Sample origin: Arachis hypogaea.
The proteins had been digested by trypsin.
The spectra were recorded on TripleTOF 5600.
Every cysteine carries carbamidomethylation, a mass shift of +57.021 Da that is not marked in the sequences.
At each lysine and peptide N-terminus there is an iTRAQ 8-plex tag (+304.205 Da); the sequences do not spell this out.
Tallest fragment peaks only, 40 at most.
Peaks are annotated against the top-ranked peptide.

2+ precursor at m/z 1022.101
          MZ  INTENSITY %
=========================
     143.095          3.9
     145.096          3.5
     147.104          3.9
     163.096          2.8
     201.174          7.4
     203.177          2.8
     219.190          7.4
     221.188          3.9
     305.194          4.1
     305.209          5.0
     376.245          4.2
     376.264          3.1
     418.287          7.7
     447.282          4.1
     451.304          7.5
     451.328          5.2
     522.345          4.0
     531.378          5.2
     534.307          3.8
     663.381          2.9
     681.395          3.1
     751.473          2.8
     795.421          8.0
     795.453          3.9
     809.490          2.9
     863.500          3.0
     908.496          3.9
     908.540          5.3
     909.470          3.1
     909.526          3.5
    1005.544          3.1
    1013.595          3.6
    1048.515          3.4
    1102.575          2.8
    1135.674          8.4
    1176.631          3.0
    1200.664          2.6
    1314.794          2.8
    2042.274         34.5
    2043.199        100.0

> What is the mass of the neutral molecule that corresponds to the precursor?
First m/z − 1.00728, then × 2: 2042.187 Da.

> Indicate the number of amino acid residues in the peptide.
Its length is 15 residues.

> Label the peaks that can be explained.
ion	m/z
intact tag	305.209
b1	376.245
b2	447.282
y1	451.304
y2	522.345
b3	534.307
b4-H2O	663.381
b4	681.395
y5	751.473
b5	795.421
b6	908.496
y8-NH3	1005.544
prec-NH3²⁺	1013.595
y9	1135.674

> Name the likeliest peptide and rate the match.
AASFNIIPSSTGAAK (confidence 99%)

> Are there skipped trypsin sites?
None were missed.

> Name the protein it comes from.
Glyceraldehyde-3-phosphate dehydrogenase (Ahy_A10g050542, A0A445B9L1), residues 205 to 219 (shared; other genes: 5).

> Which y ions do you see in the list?
y1, y2, y5 and y9.

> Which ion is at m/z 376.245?
The signal at m/z 376.245 corresponds to b1, namely the first residue (A), charge 1+.